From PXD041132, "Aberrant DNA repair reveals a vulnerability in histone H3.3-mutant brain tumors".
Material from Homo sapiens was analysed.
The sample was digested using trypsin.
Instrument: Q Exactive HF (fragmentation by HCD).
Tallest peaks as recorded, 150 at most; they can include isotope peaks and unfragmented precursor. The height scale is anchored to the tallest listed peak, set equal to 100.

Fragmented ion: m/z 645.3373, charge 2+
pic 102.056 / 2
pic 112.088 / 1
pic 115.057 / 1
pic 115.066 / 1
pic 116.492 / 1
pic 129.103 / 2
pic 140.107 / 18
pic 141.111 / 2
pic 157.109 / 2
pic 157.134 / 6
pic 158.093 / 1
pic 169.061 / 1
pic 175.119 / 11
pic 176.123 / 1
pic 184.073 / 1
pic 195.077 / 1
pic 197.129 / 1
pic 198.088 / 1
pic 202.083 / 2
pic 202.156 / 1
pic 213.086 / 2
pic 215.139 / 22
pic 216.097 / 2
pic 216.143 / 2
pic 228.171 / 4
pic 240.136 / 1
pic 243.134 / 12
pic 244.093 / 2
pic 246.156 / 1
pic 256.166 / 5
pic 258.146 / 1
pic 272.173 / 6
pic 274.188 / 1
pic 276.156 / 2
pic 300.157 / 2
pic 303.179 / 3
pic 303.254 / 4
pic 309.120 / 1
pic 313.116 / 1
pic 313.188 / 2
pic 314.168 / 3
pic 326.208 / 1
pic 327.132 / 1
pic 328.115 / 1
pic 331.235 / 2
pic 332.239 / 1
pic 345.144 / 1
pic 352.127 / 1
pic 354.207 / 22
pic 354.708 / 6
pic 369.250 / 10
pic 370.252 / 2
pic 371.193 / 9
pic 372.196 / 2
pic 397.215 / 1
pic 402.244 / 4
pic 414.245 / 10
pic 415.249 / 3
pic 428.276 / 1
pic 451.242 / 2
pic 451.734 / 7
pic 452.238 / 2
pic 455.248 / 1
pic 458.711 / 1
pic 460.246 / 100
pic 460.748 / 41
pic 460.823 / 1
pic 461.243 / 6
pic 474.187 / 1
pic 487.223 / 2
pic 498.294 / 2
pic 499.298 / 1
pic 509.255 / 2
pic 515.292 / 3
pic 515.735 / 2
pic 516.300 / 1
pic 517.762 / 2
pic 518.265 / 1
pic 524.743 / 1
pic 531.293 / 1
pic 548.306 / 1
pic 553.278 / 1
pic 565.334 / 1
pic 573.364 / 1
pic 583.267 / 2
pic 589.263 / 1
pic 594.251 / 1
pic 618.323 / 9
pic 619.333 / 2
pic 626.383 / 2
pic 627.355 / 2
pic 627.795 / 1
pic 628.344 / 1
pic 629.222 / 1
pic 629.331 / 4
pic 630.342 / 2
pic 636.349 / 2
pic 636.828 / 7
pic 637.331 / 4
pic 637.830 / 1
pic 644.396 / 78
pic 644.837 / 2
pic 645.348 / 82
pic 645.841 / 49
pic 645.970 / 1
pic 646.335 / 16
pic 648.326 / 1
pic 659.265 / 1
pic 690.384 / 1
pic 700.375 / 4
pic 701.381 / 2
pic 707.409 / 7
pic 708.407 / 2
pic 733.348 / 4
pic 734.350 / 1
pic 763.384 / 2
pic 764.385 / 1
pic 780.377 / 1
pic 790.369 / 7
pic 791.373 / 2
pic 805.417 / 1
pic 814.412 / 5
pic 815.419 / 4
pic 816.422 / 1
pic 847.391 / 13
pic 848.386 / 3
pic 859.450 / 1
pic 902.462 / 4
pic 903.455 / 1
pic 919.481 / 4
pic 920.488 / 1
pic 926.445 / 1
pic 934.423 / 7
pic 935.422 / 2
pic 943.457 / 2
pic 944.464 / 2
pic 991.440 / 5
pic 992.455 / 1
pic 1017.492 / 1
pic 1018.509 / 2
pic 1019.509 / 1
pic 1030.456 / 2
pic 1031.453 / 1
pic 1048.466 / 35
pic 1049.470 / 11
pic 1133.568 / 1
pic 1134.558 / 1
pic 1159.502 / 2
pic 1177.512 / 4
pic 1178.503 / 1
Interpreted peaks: y1 at 175.119, y2 at 272.173, y3 at 428.276, y4 at 565.334, y6 at 707.409, y6^2 at 354.207, y8 at 919.481, y8^2 at 460.246, y9^2 at 517.762, y10^2 at 553.278, b2 at 256.166, b3 at 371.193, b5 at 583.267, b9 at 1018.509, y1-H2O at 157.109, y1-NH3 at 158.093, y4-NH3 at 548.306, y6-NH3 at 690.384, y7-NH3 at 805.417, y8-NH3 at 902.462, y8-H2O^2 at 451.242, y8-NH3^2 at 451.734, y9-NH3 at 1017.492, y9-NH3^2 at 509.255, a1 at 157.134, a2 at 228.171, precursor-NH3^2 at 636.828, internal DP at 213.086, internal DPD at 328.115, internal PDAAHR at 648.326, Imm-R-NH3 at 112.088, y1 iso1 at 176.123, y6^2 iso1 at 354.708, b3 iso1 at 372.196, y8-NH3^2 iso1 at 452.238, y8^2 iso1 at 460.748, y9^2 iso1 at 518.265, precursor-NH3^2 iso1 at 637.331, precursor-NH3^2 iso2 at 637.830, y6 iso1 at 708.407, y8 iso1 at 920.488, b9 iso1 at 1019.509
Ranking: {"K[Propionyl]ADPDAAHRPR": "high"}
Theoretical neutral mass: 1288.6636 Da | Mass error: -2.8 ppm | Intensity explained: 34% | Taxon: Homo sapiens | Observed mass: 1288.660 Da